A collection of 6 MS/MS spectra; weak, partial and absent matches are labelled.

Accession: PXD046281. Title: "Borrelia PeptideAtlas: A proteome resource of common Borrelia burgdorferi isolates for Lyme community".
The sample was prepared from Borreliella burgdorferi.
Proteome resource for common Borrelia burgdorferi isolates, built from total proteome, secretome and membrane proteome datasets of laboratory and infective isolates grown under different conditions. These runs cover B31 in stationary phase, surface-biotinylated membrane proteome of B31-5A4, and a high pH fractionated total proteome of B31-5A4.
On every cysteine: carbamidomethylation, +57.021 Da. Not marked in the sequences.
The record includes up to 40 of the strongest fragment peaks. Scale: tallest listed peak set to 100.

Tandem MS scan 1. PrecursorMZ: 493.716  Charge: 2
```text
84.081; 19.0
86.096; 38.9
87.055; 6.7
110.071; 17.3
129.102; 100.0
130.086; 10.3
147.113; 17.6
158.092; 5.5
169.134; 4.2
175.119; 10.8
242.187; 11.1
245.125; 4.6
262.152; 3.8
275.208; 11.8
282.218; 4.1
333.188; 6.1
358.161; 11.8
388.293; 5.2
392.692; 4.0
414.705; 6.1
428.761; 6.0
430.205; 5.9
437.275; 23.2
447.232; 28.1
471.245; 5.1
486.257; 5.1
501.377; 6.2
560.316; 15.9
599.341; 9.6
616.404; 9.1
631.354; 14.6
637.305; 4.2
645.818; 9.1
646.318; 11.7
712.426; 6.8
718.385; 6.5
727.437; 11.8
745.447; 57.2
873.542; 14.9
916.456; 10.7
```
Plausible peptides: unidentified

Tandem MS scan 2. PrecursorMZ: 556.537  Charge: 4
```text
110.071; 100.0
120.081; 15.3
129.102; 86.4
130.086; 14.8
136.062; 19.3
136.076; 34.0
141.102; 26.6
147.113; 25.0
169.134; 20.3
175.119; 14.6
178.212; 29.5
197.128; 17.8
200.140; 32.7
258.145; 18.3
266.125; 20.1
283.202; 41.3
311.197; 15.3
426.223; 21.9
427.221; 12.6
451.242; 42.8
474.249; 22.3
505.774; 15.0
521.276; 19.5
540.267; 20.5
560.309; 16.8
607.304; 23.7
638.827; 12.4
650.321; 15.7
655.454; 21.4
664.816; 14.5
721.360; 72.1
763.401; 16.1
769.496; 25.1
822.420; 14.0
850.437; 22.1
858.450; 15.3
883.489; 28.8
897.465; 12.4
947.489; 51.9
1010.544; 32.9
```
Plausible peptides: none found

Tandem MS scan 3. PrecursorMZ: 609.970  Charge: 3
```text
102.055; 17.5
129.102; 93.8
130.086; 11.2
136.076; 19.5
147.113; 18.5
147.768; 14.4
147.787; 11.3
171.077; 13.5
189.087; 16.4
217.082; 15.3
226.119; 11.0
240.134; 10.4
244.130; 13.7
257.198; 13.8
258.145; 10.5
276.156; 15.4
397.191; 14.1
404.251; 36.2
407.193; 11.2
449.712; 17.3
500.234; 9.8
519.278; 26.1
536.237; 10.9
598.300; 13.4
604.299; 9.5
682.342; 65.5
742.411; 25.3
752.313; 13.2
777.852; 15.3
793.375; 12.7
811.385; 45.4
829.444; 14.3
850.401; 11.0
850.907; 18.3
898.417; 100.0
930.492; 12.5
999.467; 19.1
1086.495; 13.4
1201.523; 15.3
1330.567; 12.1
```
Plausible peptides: none found

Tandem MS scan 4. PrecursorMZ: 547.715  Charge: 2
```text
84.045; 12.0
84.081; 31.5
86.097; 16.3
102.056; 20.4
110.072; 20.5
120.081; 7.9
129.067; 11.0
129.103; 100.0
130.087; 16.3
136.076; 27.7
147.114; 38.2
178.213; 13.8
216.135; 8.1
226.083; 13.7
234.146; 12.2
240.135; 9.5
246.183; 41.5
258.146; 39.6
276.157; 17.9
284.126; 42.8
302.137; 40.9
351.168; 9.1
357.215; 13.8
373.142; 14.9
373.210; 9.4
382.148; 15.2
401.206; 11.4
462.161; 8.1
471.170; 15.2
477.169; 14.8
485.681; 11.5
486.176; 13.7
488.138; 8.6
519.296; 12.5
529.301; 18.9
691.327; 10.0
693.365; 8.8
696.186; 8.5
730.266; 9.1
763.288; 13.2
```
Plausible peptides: no peptide assigned

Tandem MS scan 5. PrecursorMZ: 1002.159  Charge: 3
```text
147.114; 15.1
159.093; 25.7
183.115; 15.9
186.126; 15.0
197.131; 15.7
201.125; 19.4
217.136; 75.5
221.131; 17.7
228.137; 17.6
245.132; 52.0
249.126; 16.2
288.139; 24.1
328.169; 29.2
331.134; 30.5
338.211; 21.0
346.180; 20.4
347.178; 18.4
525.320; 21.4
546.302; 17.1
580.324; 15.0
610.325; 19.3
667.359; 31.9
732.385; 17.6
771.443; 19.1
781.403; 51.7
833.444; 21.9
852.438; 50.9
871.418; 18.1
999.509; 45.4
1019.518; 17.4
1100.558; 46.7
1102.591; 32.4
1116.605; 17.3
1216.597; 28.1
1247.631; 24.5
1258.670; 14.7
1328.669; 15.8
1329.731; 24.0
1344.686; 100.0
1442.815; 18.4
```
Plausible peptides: no reliable match

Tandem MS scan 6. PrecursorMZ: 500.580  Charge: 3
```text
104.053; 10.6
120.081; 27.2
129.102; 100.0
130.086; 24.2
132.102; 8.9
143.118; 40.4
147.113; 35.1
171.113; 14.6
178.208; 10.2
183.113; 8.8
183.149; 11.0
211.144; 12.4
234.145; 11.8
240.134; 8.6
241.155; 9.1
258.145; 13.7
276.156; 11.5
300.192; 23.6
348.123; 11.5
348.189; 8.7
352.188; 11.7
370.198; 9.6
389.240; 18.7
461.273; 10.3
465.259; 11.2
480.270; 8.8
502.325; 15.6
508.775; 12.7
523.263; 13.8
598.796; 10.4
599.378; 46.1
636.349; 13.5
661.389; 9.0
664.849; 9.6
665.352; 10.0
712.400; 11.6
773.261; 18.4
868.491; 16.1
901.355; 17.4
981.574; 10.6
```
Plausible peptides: not identified